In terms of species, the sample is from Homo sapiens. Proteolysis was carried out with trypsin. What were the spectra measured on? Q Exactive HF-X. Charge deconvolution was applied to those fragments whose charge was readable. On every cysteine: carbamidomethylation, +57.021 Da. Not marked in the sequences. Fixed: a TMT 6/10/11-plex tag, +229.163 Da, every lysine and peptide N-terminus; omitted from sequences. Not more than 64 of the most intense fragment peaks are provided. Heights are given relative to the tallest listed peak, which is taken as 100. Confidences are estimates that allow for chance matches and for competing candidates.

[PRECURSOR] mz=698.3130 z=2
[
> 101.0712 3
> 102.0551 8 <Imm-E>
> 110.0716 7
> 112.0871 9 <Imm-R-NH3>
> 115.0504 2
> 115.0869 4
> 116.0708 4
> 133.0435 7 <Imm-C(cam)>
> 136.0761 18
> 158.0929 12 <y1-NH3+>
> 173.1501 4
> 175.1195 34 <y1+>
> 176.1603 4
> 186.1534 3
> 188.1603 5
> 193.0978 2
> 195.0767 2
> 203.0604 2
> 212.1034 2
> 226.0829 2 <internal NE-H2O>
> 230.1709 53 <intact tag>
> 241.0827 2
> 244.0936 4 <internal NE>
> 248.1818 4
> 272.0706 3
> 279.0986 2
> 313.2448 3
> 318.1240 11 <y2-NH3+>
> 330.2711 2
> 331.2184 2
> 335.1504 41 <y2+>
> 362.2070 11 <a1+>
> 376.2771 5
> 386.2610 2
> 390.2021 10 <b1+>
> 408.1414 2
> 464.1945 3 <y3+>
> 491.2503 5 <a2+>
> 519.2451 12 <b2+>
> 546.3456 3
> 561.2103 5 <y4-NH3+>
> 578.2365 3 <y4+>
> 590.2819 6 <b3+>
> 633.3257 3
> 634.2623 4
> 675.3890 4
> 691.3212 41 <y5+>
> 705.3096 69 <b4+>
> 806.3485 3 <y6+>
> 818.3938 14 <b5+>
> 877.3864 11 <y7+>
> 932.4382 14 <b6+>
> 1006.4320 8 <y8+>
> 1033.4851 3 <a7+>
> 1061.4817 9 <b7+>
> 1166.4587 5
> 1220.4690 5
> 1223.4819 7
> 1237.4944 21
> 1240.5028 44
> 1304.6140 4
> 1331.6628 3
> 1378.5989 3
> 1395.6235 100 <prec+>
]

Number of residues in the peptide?
It has 9 residues.

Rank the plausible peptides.
CEADINECR
Chance of being right: 99%

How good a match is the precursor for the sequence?
The theoretical value, m/z 698.3133, yields a relative error of -0.5 ppm.

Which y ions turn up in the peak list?
y1, y2, y3, y4, y5, y6, y7 and y8.

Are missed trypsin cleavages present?
No site was missed.

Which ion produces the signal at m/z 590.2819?
m/z 590.2819 represents b3+, namely the first 3 residues (CEA), charge 1+.